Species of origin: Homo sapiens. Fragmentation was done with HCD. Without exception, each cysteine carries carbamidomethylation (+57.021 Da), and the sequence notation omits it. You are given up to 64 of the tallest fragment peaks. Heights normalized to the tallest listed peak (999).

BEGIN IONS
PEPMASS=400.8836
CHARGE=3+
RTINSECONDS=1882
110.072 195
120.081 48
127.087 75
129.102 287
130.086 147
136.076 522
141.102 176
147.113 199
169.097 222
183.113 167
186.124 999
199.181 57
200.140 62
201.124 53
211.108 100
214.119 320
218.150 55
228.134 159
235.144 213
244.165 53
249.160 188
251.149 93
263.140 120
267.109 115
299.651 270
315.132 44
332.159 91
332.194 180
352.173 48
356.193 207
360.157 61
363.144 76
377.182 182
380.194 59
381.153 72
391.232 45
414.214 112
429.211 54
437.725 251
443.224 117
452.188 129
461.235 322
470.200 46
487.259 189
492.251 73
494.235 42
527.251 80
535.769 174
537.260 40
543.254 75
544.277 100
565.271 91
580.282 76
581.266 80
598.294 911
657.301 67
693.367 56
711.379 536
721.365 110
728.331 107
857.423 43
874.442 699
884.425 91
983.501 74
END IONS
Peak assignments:
186.124  internal NV-CO
598.294  y(5)
874.442  y(7)
711.379  y(6)
136.076  imm(Y)
461.235  y(4)
214.119  internal NV
129.102  y(1)-H2O
299.651  y(5)++
437.725  y(7)++
235.144  internal VY-CO
356.193  y(6)++
147.113  y(1)
110.072  imm(H)
487.259  y(8)++
377.182  internal NVY
332.194  y(3)
535.769  y(9)-NH3++
228.134  b(2)
130.086  y(1)-NH3
452.188  internal HENA
263.140  internal VY
443.224  y(4)-H2O
267.109  internal HE
414.214  internal YIH
211.108  b(2)-NH3
544.277  y(9)++
251.149  internal IH
581.266  y(5)-NH3
363.144  internal HEN-H2O
580.282  y(5)-H2O
543.254  internal YIHE
983.501  b(8)
492.251  b(8)++
381.153  internal HEN
200.140  a(2)
380.194  internal IHE
693.367  y(6)-H2O
218.150  y(2)
429.211  y(7)-NH3++
201.124  y(2)-NH3
315.132  internal ENA
857.423  y(7)-NH3
494.235  internal IHEN
Candidates, best first:
#1 INVYIHENAK, near certain, 99%
Elemental formula: C54H85N15O16; Calculated monoisotopic mass: 1199.6299 Da; Precursor error: -0.7 ppm; Share of listed intensity explained: 83%; Protein: Insulin-like peptide INSL6 (INSL6, Q9Y581); Location: 137-146; Taxon: Homo sapiens; Measured neutral mass: 1199.629 Da